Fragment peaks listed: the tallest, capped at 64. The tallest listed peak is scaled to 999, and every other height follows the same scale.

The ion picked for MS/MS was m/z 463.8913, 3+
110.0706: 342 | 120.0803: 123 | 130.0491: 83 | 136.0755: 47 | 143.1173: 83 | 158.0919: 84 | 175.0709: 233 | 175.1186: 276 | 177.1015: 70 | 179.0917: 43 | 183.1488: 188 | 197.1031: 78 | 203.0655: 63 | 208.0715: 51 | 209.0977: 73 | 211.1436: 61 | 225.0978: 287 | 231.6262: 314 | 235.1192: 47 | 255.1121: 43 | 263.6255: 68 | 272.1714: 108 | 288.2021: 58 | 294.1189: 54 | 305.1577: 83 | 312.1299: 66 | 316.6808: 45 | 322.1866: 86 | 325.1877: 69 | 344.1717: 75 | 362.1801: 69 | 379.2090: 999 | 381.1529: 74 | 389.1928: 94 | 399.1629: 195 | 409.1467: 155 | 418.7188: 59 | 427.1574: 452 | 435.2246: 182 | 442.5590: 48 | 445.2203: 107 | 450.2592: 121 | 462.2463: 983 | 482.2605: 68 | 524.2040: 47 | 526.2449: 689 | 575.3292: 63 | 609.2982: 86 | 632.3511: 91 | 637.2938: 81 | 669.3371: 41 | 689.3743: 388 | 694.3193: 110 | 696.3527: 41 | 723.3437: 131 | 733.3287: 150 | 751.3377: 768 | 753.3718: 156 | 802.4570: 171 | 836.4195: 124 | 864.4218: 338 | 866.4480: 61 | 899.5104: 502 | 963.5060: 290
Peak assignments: y3 = 379.2090, y4-CH4SO = 462.2463, b8 = 751.3377, y4 = 526.2449, y9-CH4SO = 899.5104, b4 = 427.1574, y7-CH4SO = 689.3743, immonium H = 110.0706, b9 = 864.4218, y4-CH4SO²⁺ = 231.6262, y9 = 963.5060, int SH = 225.0978, y1 = 175.1186, a2 = 175.0709, a4 = 399.1629, int PL-CO = 183.1488, y8-CH4SO = 802.4570, y7 = 753.3718, b4-H2O = 409.1467, b8-H2O = 733.3287, a8 = 723.3437, immonium F = 120.0803, y9-CH4SO²⁺ = 450.2592, b7 = 694.3193, y6-CH4SO = 632.3511, a6 = 609.2982, y2 = 322.1866, y1-NH3 = 158.0919, y2-NH3 = 305.1577, b6 = 637.2938, int SH-CO = 197.1031, y3-NH3 = 362.1801, int PLGG = 325.1877, y4²⁺ = 263.6255, y9²⁺ = 482.2605, int SSH = 312.1299, b2 = 203.0655, y5-CH4SO = 575.3292, int PL = 211.1436, y8 = 866.4480, int SSH-H2O = 294.1189, p-CH4SO³⁺ = 442.5590, b5 = 524.2040, int HP = 235.1192, y4-NH3²⁺ = 255.1121, y6 = 696.3527
Proposed peptide: DSSHPLGGLM(+15.99)GFR (confidence 0.99)
Mods: oxidation on M10
Monoisotopic mass: 1388.6507 Da
Error: +1.0 ppm
Intensity explained: 87%
Bond coverage: 10 of 12
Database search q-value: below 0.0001
Order not shown by the fragments: D1-S2, S3-H4

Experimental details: The sample material stems from Toxoplasma gondii ME49. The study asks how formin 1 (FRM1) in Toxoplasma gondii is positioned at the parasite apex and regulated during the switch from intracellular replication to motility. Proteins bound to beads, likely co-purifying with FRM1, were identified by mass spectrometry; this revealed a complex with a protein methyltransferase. Sample details: strain: ME49; extract: in-gel tryptic digest. The peptides come from proteins digested with trypsin. Data acquired on Orbitrap Eclipse.